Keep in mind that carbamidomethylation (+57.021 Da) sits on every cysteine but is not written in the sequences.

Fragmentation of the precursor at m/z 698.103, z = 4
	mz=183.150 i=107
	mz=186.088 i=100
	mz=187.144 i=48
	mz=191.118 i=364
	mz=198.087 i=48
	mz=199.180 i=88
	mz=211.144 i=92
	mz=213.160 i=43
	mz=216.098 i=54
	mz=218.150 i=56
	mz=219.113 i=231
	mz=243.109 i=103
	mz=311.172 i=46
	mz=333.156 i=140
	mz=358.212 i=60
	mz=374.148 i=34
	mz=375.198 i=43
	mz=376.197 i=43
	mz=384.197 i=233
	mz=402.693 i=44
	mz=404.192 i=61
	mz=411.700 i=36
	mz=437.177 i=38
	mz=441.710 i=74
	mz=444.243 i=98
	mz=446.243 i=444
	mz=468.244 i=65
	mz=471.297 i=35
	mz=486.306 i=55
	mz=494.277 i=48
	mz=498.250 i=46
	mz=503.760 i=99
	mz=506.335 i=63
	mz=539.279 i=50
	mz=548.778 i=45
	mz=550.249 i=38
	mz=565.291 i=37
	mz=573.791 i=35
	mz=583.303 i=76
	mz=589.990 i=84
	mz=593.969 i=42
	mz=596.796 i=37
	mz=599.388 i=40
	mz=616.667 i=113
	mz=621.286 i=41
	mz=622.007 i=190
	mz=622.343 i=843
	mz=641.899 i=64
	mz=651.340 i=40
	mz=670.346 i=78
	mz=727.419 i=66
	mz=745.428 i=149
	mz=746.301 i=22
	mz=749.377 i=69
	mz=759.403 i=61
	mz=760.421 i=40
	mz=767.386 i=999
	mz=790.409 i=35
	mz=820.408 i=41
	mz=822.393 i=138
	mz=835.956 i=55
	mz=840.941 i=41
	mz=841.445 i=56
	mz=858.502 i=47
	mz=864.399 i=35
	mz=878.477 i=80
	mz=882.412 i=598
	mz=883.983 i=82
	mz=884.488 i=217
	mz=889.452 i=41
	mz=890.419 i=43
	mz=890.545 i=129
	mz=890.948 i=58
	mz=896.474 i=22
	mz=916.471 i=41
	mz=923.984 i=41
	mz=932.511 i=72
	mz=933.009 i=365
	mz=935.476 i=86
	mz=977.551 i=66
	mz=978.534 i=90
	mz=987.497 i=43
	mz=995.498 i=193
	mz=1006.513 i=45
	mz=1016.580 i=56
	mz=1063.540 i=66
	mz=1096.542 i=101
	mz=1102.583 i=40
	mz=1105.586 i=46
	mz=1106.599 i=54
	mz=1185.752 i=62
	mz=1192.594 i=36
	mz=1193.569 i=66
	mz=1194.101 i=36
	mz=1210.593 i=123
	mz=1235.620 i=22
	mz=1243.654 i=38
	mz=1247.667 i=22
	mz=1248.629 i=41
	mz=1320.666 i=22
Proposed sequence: FANAGMNQFKPIFLNTIDPSHPMAK [secure, 99%]
Modified residues: none | Theoretical neutral mass: 2788.3829 Da | Share of listed intensity explained: 51% | Protein: Alanine--tRNA ligase, cytoplasmic (AARS1, P49588) | Position in protein: 41-65 | Neutral mass: 2788.383 Da
Identified fragments: internal-PI-28 = 183.150 | internal-AN = 186.088 | a_2 = 191.118 | internal-NT-18 = 198.087 | internal-PI = 211.144 | internal-NT = 216.098 | y_2 = 218.150 | b_2 = 219.113 | internal-NQ = 243.109 | b_3 = 333.156 | internal-PIF = 358.212 | internal-MNQ = 374.148 | a_4 = 376.197 | y_7^2 = 384.197 | b_4 = 404.192 | internal-DPSH = 437.177 | y_8^2 = 441.710 | y_4 = 446.243 | internal-PIFL = 471.297 | internal-FKPI = 486.306 | y_9^2 = 498.250 | y_10^2 = 548.778 | y_5 = 583.303 | y_11-18^2 = 596.796 | internal-PSHPMA = 621.286 | y_7-18 = 749.377 | y_7 = 767.386 | b_14^2 = 790.409 | y_15^2 = 840.941 | y_15^2 isotope = 841.445 | y_8-18 = 864.399 | y_8 = 882.412 | y_16-17^2 = 896.474 | y_17^2 = 978.534 | y_9 = 995.498 | y_10 = 1096.542 | y_11-17 = 1193.569 | y_11 = 1210.593

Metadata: Derived from Homo sapiens. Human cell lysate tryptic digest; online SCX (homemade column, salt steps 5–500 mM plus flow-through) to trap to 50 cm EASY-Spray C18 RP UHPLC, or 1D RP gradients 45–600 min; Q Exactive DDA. Sample details: run type: fraction series; material: cell lysate tryptic digest; method: 2D SCX-RP UHPLC-MS/MS, short gradients; fraction: SCX 500 mM salt step. Fragment ions were generated by HCD.